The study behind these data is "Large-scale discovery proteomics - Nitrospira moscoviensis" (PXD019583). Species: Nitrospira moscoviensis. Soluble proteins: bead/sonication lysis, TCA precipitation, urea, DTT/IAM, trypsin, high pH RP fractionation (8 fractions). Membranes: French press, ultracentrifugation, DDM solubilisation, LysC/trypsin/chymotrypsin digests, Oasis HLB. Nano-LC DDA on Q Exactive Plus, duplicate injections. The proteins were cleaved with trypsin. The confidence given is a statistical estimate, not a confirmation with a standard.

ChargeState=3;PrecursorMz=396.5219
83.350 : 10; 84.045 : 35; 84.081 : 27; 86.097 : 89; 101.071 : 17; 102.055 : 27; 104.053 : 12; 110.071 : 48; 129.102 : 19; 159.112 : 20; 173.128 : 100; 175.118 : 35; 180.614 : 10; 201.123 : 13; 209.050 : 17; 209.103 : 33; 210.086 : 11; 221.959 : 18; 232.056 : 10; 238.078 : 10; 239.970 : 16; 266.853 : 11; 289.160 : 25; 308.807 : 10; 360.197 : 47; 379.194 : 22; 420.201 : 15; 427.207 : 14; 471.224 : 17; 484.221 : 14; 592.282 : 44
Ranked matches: {"HAFAGESQANR": 0.99}
PTMs: none
Precursor error: -3.4 ppm
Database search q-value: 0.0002
Source protein: Rubrerythrin (rbr, A0A0K2GJA4)
Neutral mass: 1186.544 Da
Order taken from the database: H1-A2, F3-A4, G5-Q8
Peak assignments: immonium H (110.071), y3 (360.197), y1 (175.118), immonium E-18 (84.045), b2 (209.103), immonium E (102.055), y2 (289.160), immonium Q (101.071), y4-17 (471.224), b4 (427.207)